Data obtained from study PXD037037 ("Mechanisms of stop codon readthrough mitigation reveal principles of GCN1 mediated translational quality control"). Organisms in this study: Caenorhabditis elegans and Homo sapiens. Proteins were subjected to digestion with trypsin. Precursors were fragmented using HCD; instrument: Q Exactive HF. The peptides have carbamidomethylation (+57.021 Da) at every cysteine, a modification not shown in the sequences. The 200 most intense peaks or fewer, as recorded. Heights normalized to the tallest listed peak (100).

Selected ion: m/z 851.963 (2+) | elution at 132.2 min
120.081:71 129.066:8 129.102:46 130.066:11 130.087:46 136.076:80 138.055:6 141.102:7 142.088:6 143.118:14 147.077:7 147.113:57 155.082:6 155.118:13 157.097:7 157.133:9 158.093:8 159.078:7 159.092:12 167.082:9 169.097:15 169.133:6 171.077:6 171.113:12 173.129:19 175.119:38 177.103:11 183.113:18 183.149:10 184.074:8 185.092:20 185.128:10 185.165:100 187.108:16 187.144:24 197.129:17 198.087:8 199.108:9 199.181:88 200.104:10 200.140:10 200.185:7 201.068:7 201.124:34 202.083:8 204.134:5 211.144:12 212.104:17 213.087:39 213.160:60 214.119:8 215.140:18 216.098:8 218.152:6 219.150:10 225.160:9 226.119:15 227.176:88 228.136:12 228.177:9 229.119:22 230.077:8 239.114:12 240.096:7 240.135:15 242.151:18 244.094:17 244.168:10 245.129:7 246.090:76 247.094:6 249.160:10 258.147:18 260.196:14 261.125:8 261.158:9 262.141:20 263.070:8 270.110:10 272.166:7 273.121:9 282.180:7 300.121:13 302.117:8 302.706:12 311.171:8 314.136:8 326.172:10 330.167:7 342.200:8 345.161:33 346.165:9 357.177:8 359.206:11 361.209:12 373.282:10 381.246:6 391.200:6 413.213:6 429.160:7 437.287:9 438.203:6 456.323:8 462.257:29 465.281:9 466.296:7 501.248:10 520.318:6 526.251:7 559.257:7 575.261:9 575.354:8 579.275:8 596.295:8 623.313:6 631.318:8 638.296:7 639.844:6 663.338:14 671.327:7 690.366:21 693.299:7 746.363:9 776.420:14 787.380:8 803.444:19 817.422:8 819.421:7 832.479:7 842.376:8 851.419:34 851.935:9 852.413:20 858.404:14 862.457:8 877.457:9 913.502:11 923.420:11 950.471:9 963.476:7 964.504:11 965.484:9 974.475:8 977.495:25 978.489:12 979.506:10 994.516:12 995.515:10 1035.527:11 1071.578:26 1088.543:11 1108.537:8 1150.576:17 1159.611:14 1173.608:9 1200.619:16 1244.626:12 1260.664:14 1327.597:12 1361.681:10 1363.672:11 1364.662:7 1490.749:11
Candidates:
1. LVETTDQLIDITVDK (confidence 0.99)
Molecular formula: C74H127N17O28 | Explained intensity: 20% | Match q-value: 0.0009 | Source protein: SET domain-containing protein (CELE_ZK1053.4, O45995) | Location: 111-125 | Organism: Caenorhabditis elegans | Measured neutral mass: 1701.911 Da | Order not shown by the fragments: L1-V2, D6-Q7, D10-I11
Annotated peaks:
129.102,y1-H2O
130.087,y1-NH3
147.113,y1
185.165,a2
213.160,b2
262.141,y2
330.167,VET internal
342.200,b3
357.177,DQL internal
361.209,y3
462.257,y4
690.366,y6
787.380,b7
803.444,y7
1159.611,y10
1260.664,y11
1490.749,y13